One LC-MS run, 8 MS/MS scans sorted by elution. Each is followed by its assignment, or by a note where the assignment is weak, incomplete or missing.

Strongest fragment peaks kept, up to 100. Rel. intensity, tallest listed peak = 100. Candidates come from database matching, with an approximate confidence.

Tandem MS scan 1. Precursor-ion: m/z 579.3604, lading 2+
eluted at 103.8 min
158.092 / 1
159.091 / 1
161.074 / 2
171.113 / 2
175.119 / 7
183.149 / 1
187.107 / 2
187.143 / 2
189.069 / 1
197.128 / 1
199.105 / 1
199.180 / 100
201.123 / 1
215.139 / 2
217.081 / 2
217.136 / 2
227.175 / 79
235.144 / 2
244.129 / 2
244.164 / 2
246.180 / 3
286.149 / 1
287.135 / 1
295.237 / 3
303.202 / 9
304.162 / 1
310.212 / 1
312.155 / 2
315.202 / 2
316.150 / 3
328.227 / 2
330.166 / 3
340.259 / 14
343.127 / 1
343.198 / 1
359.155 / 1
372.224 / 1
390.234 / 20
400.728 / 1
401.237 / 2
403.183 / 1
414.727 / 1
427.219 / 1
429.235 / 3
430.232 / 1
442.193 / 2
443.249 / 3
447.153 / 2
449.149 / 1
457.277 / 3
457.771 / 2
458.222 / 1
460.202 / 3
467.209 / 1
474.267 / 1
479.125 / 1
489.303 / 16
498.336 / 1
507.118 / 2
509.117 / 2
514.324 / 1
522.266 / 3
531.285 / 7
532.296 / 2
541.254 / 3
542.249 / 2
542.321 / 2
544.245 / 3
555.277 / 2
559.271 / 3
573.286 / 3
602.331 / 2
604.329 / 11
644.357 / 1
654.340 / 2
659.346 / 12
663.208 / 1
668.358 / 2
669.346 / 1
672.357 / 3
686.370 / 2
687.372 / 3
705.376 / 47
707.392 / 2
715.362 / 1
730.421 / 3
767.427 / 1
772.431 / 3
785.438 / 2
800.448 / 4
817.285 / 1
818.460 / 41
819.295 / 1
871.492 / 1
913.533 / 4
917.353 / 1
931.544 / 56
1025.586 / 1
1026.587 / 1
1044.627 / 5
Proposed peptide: LLLLTDVSGVK (confidence 0.99)
Formula: C53H96N12O16; Share of listed intensity explained: 76%; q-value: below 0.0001; Neutral mass: 1156.706 Da; Residues the ladder does not order: V10-K11
What each peak is: a2 (199.18); b2 (227.18); y9 (931.54); y7 (705.38); y8 (818.46); y4 (390.23); y5 (489.30); b3 (340.26); y6 (604.33); y3 (303.20); y10 (1044.63); y8-H2O (800.45); y9-H2O (913.53); y7-H2O (687.37); LTDV internal (429.24); LLTD internal (443.25); y2 (246.18); LTD internal (330.17); TDV internal (316.15); VSG internal (244.13); LT internal (215.14); TD internal (217.08); VS internal (187.11); LT-CO internal (187.14); LTD-H2O internal (312.16); VSGV internal (343.20); y8-H2O^2 (400.73); LT-H2O internal (197.13); DVSG internal (359.16); y4-H2O (372.22); TDVS internal (403.18)

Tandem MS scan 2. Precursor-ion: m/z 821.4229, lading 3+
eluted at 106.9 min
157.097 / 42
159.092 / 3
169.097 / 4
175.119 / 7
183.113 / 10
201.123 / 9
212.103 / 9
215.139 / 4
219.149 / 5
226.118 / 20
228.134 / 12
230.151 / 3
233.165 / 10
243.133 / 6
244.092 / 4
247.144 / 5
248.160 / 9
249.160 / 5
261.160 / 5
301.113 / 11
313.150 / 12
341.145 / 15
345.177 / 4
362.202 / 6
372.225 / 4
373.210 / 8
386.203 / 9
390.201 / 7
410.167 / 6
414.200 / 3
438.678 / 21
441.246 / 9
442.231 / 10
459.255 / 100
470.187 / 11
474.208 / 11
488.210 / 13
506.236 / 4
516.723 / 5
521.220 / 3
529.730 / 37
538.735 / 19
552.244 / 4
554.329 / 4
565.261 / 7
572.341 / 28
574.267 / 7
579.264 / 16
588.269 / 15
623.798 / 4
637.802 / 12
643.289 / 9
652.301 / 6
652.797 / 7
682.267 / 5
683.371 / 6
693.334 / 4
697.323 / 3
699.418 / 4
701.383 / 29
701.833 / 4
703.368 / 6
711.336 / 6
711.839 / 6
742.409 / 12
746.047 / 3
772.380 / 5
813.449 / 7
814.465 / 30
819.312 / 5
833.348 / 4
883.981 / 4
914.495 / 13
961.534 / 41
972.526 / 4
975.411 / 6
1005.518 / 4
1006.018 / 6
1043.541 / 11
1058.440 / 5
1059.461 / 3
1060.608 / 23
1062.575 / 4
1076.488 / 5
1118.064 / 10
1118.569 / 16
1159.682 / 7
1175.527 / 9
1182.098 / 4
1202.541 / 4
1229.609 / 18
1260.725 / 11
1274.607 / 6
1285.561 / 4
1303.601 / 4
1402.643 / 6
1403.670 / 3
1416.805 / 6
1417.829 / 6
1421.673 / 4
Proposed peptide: VGAPQDEPDHGVTVVFIELPNTK (confidence 0.99)
Formula: C110H172N28O36; Share of listed intensity explained: 61%; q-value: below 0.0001; Neutral mass: 2461.247 Da; Residues the ladder does not order: P4-Q5, D6-E7, P8-H10, T22-K23
What each peak is: y4 (459.26); b2 (157.10); y8 (961.53); y7 (814.47); y6 (701.38); y5 (572.34); y9 (1060.61); PQ internal (226.12); y20^2 13C (1118.57); PQD internal (341.15); PNT internal (313.15); b3 (228.13); PQDE internal (470.19); y11 (1260.73); y4-NH3 (442.23); y20^2 (1118.06); FI-CO internal (233.17); VT-H2O internal (183.11); y2 (248.16); y4-H2O (441.25); VT internal (201.12); PN internal (212.10); b13-H2O^2 (643.29); b13^2 13C (652.80); y10 (1159.68); FIE internal (390.20); y6-H2O (683.37); b13^2 (652.30); y13 (1416.81); IE internal (243.13); y18^2 13C (1006.02); b14 (1402.64); y3 (362.20); VF-CO internal (219.15); FI internal (261.16); PQDEPD internal (682.27); VF internal (247.14); y5-H2O (554.33); b11^2 (552.24); y3-NH3 (345.18); PDHGV internal (506.24); b13 (1303.60); y22^2 (1182.10); b14^2 (701.83); b13-H2O (1285.56); b12 (1202.54); IE-CO internal (215.14); y18^2 (1005.52); QD internal (244.09); AP internal (169.10); y2-H2O (230.15); b7 (697.32)

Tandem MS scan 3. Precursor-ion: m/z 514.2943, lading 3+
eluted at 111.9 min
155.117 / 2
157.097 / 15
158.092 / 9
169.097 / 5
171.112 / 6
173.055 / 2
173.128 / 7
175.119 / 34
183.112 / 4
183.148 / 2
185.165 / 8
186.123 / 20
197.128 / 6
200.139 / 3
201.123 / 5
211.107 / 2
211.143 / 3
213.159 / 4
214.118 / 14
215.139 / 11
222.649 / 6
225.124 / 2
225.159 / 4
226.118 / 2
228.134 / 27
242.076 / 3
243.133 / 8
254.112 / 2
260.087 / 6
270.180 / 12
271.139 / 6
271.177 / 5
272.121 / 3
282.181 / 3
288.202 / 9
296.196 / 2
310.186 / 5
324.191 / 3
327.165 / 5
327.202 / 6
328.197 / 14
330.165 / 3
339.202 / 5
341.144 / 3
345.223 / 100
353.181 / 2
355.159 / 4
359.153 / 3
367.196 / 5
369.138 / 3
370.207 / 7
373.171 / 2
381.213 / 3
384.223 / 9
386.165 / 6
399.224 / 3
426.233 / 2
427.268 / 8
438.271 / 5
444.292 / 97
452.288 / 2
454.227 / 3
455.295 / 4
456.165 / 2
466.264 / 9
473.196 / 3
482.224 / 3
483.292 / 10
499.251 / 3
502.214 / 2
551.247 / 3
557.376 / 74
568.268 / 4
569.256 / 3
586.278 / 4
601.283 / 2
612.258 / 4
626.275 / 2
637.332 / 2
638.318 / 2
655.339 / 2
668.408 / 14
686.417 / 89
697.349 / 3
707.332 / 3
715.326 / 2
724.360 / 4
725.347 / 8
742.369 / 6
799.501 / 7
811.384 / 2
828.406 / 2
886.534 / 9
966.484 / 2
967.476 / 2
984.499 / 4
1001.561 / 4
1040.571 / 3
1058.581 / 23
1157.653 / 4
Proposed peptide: GVINVGDSIEIVGIR (confidence 0.99)
Formula: C67H117N19O22; Share of listed intensity explained: 85%; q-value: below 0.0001; Neutral mass: 1539.861 Da; Residues the ladder does not order: G1-V2
What each peak is: y3 (345.22); y4 (444.29); y6 (686.42); y5 (557.38); y1 (175.12); IN internal (228.13); y10 (1058.58); NV-CO internal (186.12); b2 (157.10); y3-NH3 (328.20); y6-H2O (668.41); NV internal (214.12); b3 (270.18); IE-CO internal (215.14); b5 (483.29); y1-NH3 (158.09); y2 (288.20); y8 (886.53); b5-NH3 (466.26); b4 (384.22); b8-NH3 (725.35); IE internal (243.13); VI-CO internal (185.17); y4-NH3 (427.27); SI-CO internal (173.13); y7 (799.50); b8 (742.37); NVG internal (271.14); GI internal (171.11); NVGD internal (386.17); y4^2 (222.65); VIN internal (327.20); GDS internal (260.09); b4-NH3 (367.20); y2-NH3 (271.18); SI internal (201.12); a5 (455.30); b8-H2O (724.36); VI internal (213.16); b10 (984.50); SI-H2O internal (183.11); y11 (1157.65); y9 (1001.56); SIE internal (330.17); GDS-H2O internal (242.08); IN-CO internal (200.14); y10-H2O (1040.57); VGDS internal (359.15); EIVG internal (399.22); b10-NH3 (967.48); b7 (655.34); GDSI internal (373.17); b7-NH3 (638.32); IE-H2O internal (225.12); b10-H2O (966.48); GD internal (173.06); b7-H2O (637.33)

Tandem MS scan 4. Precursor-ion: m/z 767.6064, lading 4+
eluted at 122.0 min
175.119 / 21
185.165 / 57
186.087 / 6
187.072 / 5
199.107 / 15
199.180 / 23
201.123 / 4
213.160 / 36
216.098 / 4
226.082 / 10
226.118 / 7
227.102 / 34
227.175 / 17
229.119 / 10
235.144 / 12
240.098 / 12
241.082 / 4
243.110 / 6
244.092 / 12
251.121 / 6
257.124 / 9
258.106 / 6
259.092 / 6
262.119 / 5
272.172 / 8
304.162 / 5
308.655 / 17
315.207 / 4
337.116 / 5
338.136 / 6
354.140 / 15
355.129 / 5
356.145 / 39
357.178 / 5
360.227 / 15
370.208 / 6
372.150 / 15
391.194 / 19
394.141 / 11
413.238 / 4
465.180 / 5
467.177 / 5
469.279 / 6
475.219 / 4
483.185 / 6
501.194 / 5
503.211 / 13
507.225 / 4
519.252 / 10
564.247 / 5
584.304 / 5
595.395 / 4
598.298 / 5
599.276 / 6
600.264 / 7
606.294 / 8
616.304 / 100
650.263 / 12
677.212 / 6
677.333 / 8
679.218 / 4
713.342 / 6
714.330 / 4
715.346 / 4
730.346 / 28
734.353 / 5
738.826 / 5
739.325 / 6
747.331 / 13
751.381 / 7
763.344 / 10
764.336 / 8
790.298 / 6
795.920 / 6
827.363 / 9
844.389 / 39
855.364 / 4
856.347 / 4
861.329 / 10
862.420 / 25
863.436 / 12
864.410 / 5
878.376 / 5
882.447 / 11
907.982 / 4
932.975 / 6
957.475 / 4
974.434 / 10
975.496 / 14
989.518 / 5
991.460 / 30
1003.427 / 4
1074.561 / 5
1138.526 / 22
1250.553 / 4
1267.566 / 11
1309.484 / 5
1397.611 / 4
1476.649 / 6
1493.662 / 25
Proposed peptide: VIFMDAGQIVEQNEPEEFFNNPQSER (confidence 0.99)
Formula: C134H199N35O46S; Share of listed intensity explained: 74%; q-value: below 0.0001; Neutral mass: 3066.396 Da; Residues the ladder does not order: V1-I2, M4-D5, Q8-I9, E11-E14, P15-E16
What each peak is: y5 (616.30); a2 (185.17); y7 (844.39); EPE internal (356.15); b2 (213.16); EP internal (227.10); y8 (991.46); y6 (730.35); y12 (1493.66); y9 (1138.53); y1 (175.12); y3 (391.19); y5^2 (308.66); EQN internal (372.15); EQN-H2O internal (354.14); b3 (360.23); EP-CO internal (199.11); b9 (975.50); y12^2 (747.33); PEEF internal (503.21); NE internal (244.09); EQ-H2O internal (240.10); y10 (1267.57); FMD internal (394.14); precursor-NH3^4 (763.34); y4 (519.25); NE-H2O internal (226.08); VE internal (229.12); y8-NH3 (974.43); y7-NH3 (827.36); AGQ internal (257.12); b6 (677.33); b5 (606.29); PQ internal (226.12); EQ internal (258.11); EPE-H2O internal (338.14); QN internal (243.11); EE internal (259.09); GQ internal (186.09); y12-NH3^2 13C (739.33); y4-H2O^2 (251.12); y12-NH3 (1476.65); AGQI internal (370.21); y5-NH3 (599.28); y12-NH3^2 (738.83); y2 (304.16); b7 (734.35); b10 (1074.56); DA internal (187.07); EQNE internal (501.19); FN internal (262.12); FMDA internal (465.18); VEQ internal (357.18); y5-H2O (598.30); QS internal (216.10); VE-CO internal (201.12); IFMD internal (507.23); EE-H2O internal (241.08)

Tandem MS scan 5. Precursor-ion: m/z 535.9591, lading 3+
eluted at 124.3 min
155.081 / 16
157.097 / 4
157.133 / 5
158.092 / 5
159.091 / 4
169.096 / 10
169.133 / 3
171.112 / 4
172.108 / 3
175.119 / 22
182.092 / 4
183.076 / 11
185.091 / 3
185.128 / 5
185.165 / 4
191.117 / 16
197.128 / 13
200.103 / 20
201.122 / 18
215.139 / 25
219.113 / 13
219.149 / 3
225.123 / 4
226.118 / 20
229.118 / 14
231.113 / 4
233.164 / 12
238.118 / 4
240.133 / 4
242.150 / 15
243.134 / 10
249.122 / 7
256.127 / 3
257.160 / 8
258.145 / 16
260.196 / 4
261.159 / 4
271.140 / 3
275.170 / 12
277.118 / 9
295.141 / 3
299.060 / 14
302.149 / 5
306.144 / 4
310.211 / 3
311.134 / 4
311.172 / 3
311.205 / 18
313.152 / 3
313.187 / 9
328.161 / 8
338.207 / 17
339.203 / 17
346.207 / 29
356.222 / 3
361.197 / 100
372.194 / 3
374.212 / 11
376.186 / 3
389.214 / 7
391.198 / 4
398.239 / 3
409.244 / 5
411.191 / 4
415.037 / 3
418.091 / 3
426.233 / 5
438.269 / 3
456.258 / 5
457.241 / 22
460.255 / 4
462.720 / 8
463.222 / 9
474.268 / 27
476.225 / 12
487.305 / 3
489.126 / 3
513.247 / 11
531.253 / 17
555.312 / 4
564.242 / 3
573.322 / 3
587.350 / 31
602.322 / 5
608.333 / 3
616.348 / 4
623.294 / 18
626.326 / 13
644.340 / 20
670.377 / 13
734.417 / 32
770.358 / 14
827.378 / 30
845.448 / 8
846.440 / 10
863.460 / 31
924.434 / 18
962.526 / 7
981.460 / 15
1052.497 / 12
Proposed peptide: FASPAGLVEFIQAQK (confidence 0.99)
Formula: C75H116N18O21; Share of listed intensity explained: 40%; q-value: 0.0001; Neutral mass: 1604.855 Da; Residues the ladder does not order: F1-A2, P4-G6, Q14-K15
What each peak is: y6 (734.42); y5 (587.35); y7 (863.46); y3 (346.21); y4 (474.27); y4-NH3 (457.24); b7 (644.34); PAG internal (226.12); PAGL internal (339.20); b6 (531.25); a2 (191.12); y2-NH3 (258.15); AGL internal (242.15); b2 (219.11); b7-H2O (626.33); y2 (275.17); b6-H2O (513.25); y7-NH3 (846.44); IQA internal (313.19); y2-H2O (257.16); QAQ internal (328.16); y7-H2O (845.45); y8 (962.53); FIQ internal (389.21); y4-H2O (456.26); ASP-H2O internal (238.12); b3 (306.14); FIQA internal (460.26); VEF internal (376.19); SPAG internal (313.15); PAGLV internal (438.27); ASP internal (256.13)

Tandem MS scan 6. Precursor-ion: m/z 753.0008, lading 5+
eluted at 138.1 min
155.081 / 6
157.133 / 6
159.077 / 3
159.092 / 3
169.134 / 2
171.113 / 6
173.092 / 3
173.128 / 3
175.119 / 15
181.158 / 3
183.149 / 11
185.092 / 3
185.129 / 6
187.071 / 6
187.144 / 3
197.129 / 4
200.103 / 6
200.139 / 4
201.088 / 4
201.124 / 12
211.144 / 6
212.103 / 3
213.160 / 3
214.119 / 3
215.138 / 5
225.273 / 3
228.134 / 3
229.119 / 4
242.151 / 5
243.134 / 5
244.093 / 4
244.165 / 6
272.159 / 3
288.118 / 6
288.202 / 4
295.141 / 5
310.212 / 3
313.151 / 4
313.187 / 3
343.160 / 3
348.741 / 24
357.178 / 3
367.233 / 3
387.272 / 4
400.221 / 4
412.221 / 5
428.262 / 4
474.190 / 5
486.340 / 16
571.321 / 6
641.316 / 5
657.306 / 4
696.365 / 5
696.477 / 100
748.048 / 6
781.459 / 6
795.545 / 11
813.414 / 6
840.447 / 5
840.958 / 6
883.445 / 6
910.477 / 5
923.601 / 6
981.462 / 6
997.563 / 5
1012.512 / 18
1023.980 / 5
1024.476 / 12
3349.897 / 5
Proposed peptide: GKNDGIDIAGAPGSAVSAAEAGTVAAITADADQVPIVVIR (confidence 0.60)
Neutral mass: 3759.968 Da
What each peak is: y6 (696.48); y6^2 (348.74); b11 (1012.51); y4 (486.34); y1 (175.12); TV internal (201.12); PI-CO internal (183.15); y7 (795.55); IA-CO internal (157.13); PG internal (155.08); PI internal (211.14); y8 (923.60); TAD internal (288.12); b8 (813.41); GI internal (171.11); AD internal (187.07); IA internal (185.13); AGA internal (200.10); PGSAV internal (412.22); IT internal (215.14); IAG internal (242.15); AE internal (201.09); ID internal (229.12); y3 (387.27); DQ internal (244.09); QV-CO internal (200.14); VP internal (197.13); APGS internal (313.15); y2 (288.20); VPI internal (310.21); DIAG internal (357.18); QV internal (228.13); IT-CO internal (187.14); IAGA internal (313.19); DQV internal (343.16); TVA internal (272.16); TA internal (173.09); SA internal (159.08); TV-CO internal (173.13); IV internal (213.16); VP-CO internal (169.13)

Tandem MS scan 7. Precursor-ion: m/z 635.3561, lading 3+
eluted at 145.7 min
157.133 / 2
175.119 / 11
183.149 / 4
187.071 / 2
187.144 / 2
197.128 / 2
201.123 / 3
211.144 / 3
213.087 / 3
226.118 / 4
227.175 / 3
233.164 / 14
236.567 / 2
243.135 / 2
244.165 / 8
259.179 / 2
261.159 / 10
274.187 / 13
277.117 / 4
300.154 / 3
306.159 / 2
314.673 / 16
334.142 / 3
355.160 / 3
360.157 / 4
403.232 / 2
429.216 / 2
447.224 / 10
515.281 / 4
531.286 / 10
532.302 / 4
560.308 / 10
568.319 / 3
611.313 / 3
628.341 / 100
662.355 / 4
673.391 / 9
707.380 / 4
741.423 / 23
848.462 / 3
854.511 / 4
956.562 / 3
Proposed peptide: IFGELLFETLLPQEVR (confidence 0.99)
Formula: C90H142N20O25; Share of listed intensity explained: 84%; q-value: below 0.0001; Neutral mass: 1903.046 Da; Residues the ladder does not order: I1-F2, G3-E4, F7-T9
What each peak is: y5 (628.34); y6 (741.42); y5^2 (314.67); a2 (233.16); y2 (274.19); y1 (175.12); y4 (531.29); b5 (560.31); b4 (447.22); b2 (261.16); b6 (673.39); y7 (854.51); PQ internal (226.12); FE internal (277.12); LP-CO internal (183.15); y5-NH3 (611.31); LP internal (211.14); FGE internal (334.14); LL internal (227.18); GEL internal (300.15); PQE internal (355.16); y5-NH3^2 (306.16); y3 (403.23); b4-H2O (429.22); GE internal (187.07); EL internal (243.14)

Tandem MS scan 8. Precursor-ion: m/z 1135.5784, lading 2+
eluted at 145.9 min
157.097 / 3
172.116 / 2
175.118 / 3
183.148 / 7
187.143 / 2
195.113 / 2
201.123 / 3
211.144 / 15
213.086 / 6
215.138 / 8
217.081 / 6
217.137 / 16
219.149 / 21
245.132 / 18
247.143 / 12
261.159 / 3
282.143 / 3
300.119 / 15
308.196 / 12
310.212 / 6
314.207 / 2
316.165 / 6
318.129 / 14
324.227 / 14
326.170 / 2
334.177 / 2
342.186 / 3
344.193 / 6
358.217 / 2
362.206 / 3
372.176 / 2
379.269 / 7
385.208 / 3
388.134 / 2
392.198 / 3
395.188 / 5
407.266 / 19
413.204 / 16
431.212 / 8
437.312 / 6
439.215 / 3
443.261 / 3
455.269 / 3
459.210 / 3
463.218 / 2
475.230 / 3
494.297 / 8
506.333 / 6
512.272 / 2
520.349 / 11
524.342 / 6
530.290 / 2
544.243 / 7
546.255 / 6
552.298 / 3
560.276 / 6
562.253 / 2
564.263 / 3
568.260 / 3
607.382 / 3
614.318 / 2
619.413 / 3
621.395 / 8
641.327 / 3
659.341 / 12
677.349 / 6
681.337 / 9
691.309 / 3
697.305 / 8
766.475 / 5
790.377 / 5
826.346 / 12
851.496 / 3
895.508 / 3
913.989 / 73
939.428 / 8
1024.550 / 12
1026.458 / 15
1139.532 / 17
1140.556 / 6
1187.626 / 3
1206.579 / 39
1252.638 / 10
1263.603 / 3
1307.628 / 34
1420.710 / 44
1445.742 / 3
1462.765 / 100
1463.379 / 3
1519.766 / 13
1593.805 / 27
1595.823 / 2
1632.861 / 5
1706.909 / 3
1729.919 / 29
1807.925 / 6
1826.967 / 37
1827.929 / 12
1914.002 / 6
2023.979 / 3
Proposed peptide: FVSETLMPLILSLEEEYEK (confidence 0.99)
Formula: C104H164N20O34S; Share of listed intensity explained: 38%; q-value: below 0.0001; Neutral mass: 2269.142 Da; Residues the ladder does not order: F1-V2, P8-L9, Y17-K19
What each peak is: y12 (1462.77); y13 (1593.81); a2 (219.15); y9 (1139.53); SET-H2O internal (300.12); y8 (1026.46); PLI internal (324.23); SET internal (318.13); b2 (247.14); b6-H2O (659.34); y6 (826.35); y10 (1252.64); SETL internal (431.21); y5 (697.31); y7 (939.43); PLIL internal (437.31); PLILS internal (524.34); b6 (677.35); b3-H2O (316.17); b5-H2O (546.26); y15 (1807.93); b7-H2O (790.38); b5 (564.26); y3 (439.22); y4 (568.26); LMPL internal (455.27); y14 (1706.91); LMP internal (342.19); SLEE internal (459.21); y12-NH3 (1445.74); y17 (2023.98); EEE internal (388.13); b4 (463.22); LEE internal (372.18); b3 (334.18); ILS internal (314.21)
Probably mixed in: MIISPPLVITPAEIDEMFVR (2+, m/z 1136.11): y1 (175.12); b2 (245.13); b3 (358.22); y4 (552.30); y5 (681.34); y10 (1206.58); y11 (1307.63); y12 (1420.71); y14 (1632.86); y15 (1729.92); y16 (1826.97); y17 (1914.00)

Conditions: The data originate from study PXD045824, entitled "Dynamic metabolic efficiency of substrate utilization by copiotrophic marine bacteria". Species in the dataset: Alteromonas macleodii and Ruegeria pomeroyi DSS-3. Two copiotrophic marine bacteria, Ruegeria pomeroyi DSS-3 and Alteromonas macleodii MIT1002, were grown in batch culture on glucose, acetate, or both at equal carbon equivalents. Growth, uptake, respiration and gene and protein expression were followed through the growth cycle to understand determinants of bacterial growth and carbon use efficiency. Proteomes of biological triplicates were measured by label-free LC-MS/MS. Enzymatic digestion was performed using trypsin. Analysis was carried out on Orbitrap Fusion.